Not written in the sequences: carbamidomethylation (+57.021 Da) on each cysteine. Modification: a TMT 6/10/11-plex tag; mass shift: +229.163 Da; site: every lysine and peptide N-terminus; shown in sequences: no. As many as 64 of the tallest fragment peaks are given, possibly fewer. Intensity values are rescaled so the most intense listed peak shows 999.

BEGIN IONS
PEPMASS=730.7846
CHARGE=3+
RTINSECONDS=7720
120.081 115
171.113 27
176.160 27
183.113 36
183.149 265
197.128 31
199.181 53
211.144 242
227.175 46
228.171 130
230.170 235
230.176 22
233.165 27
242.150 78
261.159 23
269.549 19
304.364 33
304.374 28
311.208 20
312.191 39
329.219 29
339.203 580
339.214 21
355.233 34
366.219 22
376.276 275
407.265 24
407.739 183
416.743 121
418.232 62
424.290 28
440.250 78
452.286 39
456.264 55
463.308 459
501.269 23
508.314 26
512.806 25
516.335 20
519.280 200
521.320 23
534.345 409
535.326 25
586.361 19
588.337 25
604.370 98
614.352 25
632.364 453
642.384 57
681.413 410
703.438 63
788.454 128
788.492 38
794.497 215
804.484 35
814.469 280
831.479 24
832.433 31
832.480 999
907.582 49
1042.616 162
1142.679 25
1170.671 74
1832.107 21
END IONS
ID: GMTLVTPLQLLLFASK [99%]
Chemical formula: C97[13C]8H178N20[15N]2O25S
Calculated monoisotopic mass: 2189.3263 Da
Precursor error: +2.6 ppm
Share of listed intensity explained: 82%
Bond coverage: 12 of 15
Protein match: ATP-dependent RNA helicase A (DHX9, Q08211)
Residues: 1058-1073
Species: Homo sapiens
Order not fixed by the main ion series: G1-M2, V5-T6, P7-L8
Fragment matches:
- y1, 376.276
- y2, 463.308
- y3, 534.345
- y4, 681.413
- y5, 794.497
- y6, 907.582
- b2, 418.232
- b3, 519.280
- b4, 632.364
- b6, 832.480
- b8, 1042.616
- b9, 1170.671
- y3-H2O, 516.335
- b3-H2O, 501.269
- b4-H2O, 614.352
- b6-H2O, 814.469
- a4, 604.370
- a6, 804.484
- a9, 1142.679
- PL-CO internal, 183.149
- LL-CO internal, 199.181
- PL internal, 211.144
- LL internal, 227.175
- LF-CO internal, 233.165
- LQ internal, 242.150
- LF internal, 261.159
- TPL internal, 312.191
- PLQ internal, 339.203
- LQL internal, 355.233
- TPLQ internal, 440.250
- PLQL internal, 452.286
- imm(F), 120.081
- cleaved tag, 230.170

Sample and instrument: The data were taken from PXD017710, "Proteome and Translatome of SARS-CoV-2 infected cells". Organism of origin: Homo sapiens. Cleavage enzyme: trypsin. Instrument = Q Exactive HF; fragmentation = HCD.